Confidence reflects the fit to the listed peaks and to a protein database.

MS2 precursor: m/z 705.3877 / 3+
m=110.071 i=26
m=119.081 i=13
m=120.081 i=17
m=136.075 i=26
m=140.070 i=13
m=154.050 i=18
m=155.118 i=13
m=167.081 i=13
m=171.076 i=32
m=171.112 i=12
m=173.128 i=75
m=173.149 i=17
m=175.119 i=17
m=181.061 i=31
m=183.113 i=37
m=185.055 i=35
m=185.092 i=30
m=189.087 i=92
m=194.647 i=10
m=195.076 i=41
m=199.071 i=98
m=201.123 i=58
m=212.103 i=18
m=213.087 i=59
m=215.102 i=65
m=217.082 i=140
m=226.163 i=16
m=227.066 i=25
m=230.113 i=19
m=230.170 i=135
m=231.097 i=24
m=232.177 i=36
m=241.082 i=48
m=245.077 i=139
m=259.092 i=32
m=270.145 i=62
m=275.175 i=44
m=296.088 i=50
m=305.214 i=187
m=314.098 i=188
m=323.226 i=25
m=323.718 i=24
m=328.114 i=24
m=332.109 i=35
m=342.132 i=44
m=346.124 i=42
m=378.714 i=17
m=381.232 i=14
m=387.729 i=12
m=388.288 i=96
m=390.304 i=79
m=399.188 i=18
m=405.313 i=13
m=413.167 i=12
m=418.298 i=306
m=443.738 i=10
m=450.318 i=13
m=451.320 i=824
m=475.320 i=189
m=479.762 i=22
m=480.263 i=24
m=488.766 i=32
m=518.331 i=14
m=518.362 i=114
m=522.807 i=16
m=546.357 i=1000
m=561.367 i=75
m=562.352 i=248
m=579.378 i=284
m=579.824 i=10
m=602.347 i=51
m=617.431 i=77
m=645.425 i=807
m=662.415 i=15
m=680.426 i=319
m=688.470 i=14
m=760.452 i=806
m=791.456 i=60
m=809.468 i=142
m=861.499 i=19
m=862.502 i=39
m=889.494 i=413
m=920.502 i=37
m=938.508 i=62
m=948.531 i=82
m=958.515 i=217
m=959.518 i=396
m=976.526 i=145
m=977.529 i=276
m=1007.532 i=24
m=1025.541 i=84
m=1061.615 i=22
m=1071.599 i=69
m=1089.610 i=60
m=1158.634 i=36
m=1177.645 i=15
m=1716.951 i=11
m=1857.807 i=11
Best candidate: [TMTpro]-LGAVDESLSEETQK[TMTpro] - 0.99
Mods: a TMTpro tag on the N-terminus and a TMTpro tag on K14; Formula: C78[13C]14H154N18[15N]4O33; Error: +0.6 ppm; Intensity explained: 81%; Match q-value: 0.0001; Protein's organism: Mus musculus
Peak annotations: 546.357: b3 | 451.320: y1 | 645.425: b4 | 760.452: b5 | 889.494: b6 | 680.426: y3 | 418.298: b1 | 579.378: y2 | 562.352: y2-NH3 | 958.515: b7-H2O | 475.320: b2 | 314.098: internal-DES-H2O | 305.214: whole tag | 976.526: b7 | 809.468: y4 | 217.082: internal-ES | 245.077: internal-DE | 518.362: a3 | 199.071: internal-ES-H2O | 189.087: internal-ES-CO | 1025.541: y6 | 948.531: a7 | 390.304: a1 | 617.431: a4 | 561.367: y2-H2O | 173.128: internal-SL-CO | 1071.599: b8-H2O | 215.102: internal-VD | 938.508: y5 | 791.456: y4-H2O | 1089.610: b8 | 213.087: internal-ET-H2O | 201.123: internal-SL | 241.082: internal-EE-H2O | 346.124: internal-SEE | 183.113: internal-SL-H2O | 920.502: y5-H2O | 1158.634: b9-H2O | 332.109: internal-DES | 259.092: internal-EE | 227.066: internal-DE-H2O | 231.097: internal-ET | 328.114: internal-SEE-H2O | 1007.532: y6-H2O | 1061.615: a8 | 230.113: internal-TQ | 861.499: a6 | 212.103: internal-TQ-H2O | 226.163: y1++ | 662.415: y3-H2O | 171.112: internal-AV

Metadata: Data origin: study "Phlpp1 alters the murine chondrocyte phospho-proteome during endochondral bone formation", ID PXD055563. The sample was prepared from Mus musculus. Sample details: material: chondrocytes; extract: total protein (unenriched); fraction: 08. The proteins were cleaved with trypsin. The peptides were measured on Orbitrap Fusion Lumos.